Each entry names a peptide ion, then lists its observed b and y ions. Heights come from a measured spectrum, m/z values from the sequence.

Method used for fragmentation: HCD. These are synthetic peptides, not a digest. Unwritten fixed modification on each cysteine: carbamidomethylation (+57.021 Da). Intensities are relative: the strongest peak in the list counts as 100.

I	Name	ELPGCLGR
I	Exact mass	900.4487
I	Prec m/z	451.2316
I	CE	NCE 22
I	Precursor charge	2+
#,mz,int,Ion
1,175.119,1,y1
2,232.140,2,y2
3,243.134,7,b2
4,330.168,100,y6 2+
5,345.224,2,y3
6,386.710,1,y7 2+
7,505.255,1,y4
8,562.277,6,y5
9,659.329,37,y6
//

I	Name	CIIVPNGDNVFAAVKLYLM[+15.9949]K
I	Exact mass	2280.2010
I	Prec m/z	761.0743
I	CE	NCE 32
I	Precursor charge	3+
#,mz,int,Ion
1,147.113,8,y1
2,274.122,74,b2
3,294.148,8,y2
4,342.193,2,y5 2+
5,387.206,63,b3
6,407.232,5,y3
7,486.274,11,b4
8,570.296,5,y4
9,683.380,5,y5
10,792.926,4,y14 2+
11,811.475,6,y6
12,849.948,5,y15 2+
13,898.474,100,y16 2+
14,910.543,4,y7
15,948.008,16,y17 2+
16,981.580,7,y8
17,1004.550,7,y18 2+
18,1052.617,4,y9
19,1199.686,9,y10
//

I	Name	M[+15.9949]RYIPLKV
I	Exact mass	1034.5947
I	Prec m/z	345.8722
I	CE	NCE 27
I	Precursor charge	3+
#,mz,int,Ion
1,118.086,49,y1
2,228.663,39,y4 2+
3,246.181,100,y2
4,304.144,41,b2
5,359.265,21,y3
6,456.318,72,y4
7,467.207,84,b3
8,580.291,18,b4
//

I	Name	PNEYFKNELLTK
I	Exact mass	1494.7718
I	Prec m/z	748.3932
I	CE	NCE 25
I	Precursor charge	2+
#,mz,int,Ion
1,147.113,35,y1
2,212.103,50,b2
3,248.160,100,y2
4,341.146,56,b3
5,361.245,29,y3
6,474.329,16,y4
7,504.209,31,b4
8,603.371,7,y5
9,624.817,8,b10 2+
10,642.845,18,y10 2+
11,651.277,20,b5
12,675.340,8,b11 2+
13,699.867,65,y11 2+
14,717.414,21,y6
15,779.372,7,b6
16,845.509,40,y7
17,992.578,43,y8
18,1022.458,9,b8
19,1135.542,27,b9
20,1155.641,29,y9
21,1248.626,38,b10
22,1284.683,30,y10
23,1349.674,11,b11
24,1398.726,7,y11
//

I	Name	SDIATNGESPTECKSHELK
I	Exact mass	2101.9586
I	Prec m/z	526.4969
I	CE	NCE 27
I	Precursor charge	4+
#,mz,int,Ion
1,147.113,4,y1
2,203.066,23,b2
3,260.197,8,y2
4,316.150,18,b3
5,371.216,1,y6 2+
6,387.187,11,b4
7,410.205,28,y10 3+
8,439.215,18,y11 3+
9,451.232,3,y7 2+
10,488.235,6,b5
11,515.753,2,y8 2+
12,539.251,1,y14 3+
13,566.277,11,y9 2+
14,572.933,4,y15 3+
15,596.612,2,y16 3+
16,602.278,1,b6
17,613.330,1,y5
18,614.803,88,y10 2+
19,634.307,3,y17 3+
20,658.319,100,y11 2+
21,659.299,15,b7
22,722.840,12,y12 2+
23,751.351,38,y13 2+
24,788.342,3,b8
25,808.373,28,y14 2+
26,858.896,17,y15 2+
27,894.415,8,y16 2+
28,901.456,4,y7
29,1030.499,2,y8
//

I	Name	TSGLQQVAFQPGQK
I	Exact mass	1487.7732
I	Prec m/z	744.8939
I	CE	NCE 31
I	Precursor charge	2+
#,mz,int,Ion
1,147.113,18,y1
2,189.087,7,b2
3,246.108,19,b3
4,359.193,16,b4
5,429.246,100,y4
6,487.251,12,b5
7,557.304,24,y5
8,615.310,13,b6
9,622.343,14,y11 2+
10,704.373,23,y6
11,714.378,13,b7
12,775.410,63,y7
13,874.478,47,y8
14,1002.537,31,y9
15,1130.595,17,y10
//

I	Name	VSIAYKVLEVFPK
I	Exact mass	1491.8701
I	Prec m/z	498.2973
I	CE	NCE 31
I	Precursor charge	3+
#,mz,int,Ion
1,147.113,13,y1
2,187.108,33,b2
3,244.166,68,y2
4,300.192,11,b3
5,391.234,17,y3
6,480.300,23,y8 2+
7,490.302,10,y4
8,561.832,29,y9 2+
9,597.350,63,y10 2+
10,619.345,15,y5
11,625.363,6,b11 2+
12,653.892,57,y11 2+
13,697.408,100,y12 2+
14,732.429,34,y6
15,831.497,40,y7
16,959.592,26,y8
17,1122.656,7,y9
18,1193.693,9,y10
//

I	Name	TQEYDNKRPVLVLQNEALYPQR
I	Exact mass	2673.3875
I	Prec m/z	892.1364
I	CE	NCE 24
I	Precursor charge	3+
#,mz,int,Ion
1,175.119,28,y1
2,230.114,73,b2
3,359.156,33,b3
4,400.230,94,y3
5,518.246,16,b8 2+
6,559.783,14,y9 2+
7,563.294,76,y4
8,637.246,17,b5
9,676.378,22,y5
10,722.383,42,b12 2+
11,747.415,62,y6
12,778.925,38,b13 2+
13,842.954,49,b14 2+
14,876.457,35,y7
15,898.513,27,y15 2+
16,899.976,31,b15 2+
17,964.497,72,b16 2+
18,990.500,61,y8
19,1000.016,16,b17 2+
20,1019.581,43,y17 2+
21,1056.558,67,b18 2+
22,1077.095,17,y18 2+
23,1118.559,61,y9
24,1138.089,36,b19 2+
25,1158.627,25,y19 2+
26,1223.148,100,y20 2+
27,1231.643,36,y10
28,1330.711,17,y11
29,1443.759,18,b12
30,1556.843,17,b13
//

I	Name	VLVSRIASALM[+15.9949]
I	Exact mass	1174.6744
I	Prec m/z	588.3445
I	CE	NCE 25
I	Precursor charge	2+
#,mz,int,Ion
1,166.053,100,y1
2,213.160,35,b2
3,279.137,46,y2
4,312.228,3,b3
5,350.174,9,y3
6,370.245,1,b7 2+
7,399.260,1,b4
8,413.761,2,b8 2+
9,437.206,20,y4
10,449.279,5,b9 2+
11,482.268,4,y9 2+
12,505.821,1,b10 2+
13,508.244,4,y5
14,538.810,2,y10 2+
15,555.361,5,b5
16,621.328,3,y6
17,668.445,7,b6
18,739.482,30,b7
19,777.429,3,y7
20,826.515,14,b8
21,864.461,22,y8
22,897.552,44,b9
23,963.529,46,y9
24,1010.636,67,b10
25,1076.613,3,y10
//

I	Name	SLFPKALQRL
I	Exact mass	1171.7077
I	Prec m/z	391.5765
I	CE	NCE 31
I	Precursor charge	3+
#,mz,int,Ion
1,201.123,13,b2
2,288.203,3,y2
3,364.742,24,y6 2+
4,413.269,64,y7 2+
5,416.262,15,y3
6,486.803,18,y8 2+
7,529.346,30,y4
8,600.383,100,y5
9,728.478,61,y6
10,825.531,21,y7
//

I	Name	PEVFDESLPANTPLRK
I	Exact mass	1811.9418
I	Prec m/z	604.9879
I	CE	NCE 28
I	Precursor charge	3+
#,mz,int,Ion
1,147.113,6,y1
2,227.103,38,b2
3,257.179,2,y4 2+
4,326.171,18,b3
5,364.724,2,y6 2+
6,448.769,100,y8 2+
7,473.239,4,b4
8,505.311,3,y9 2+
9,513.351,19,y4
10,548.827,6,y10 2+
11,588.266,10,b5
12,613.349,6,y11 2+
13,614.398,7,y5
14,670.862,13,y12 2+
15,717.309,8,b6
16,728.441,22,y6
17,744.396,22,y13 2+
18,793.930,36,y14 2+
19,799.478,11,y7
20,804.341,19,b7
21,858.452,18,y15 2+
22,896.531,57,y8
23,917.425,10,b8
//

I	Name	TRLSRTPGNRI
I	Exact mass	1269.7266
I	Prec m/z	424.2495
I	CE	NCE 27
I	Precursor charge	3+
#,mz,int,Ion
1,132.102,4,y1
2,258.156,11,b2
3,278.664,34,y5 2+
4,307.690,52,b5 2+
5,329.188,5,y6 2+
6,358.214,20,b6 2+
7,402.246,3,y3
8,407.238,8,y7 2+
9,435.251,8,b8 2+
10,450.754,41,y8 2+
11,458.272,8,b4
12,459.267,26,y4
13,492.273,20,b9 2+
14,507.296,100,y9 2+
15,556.320,99,y5
16,614.373,2,b5
17,657.368,24,y6
//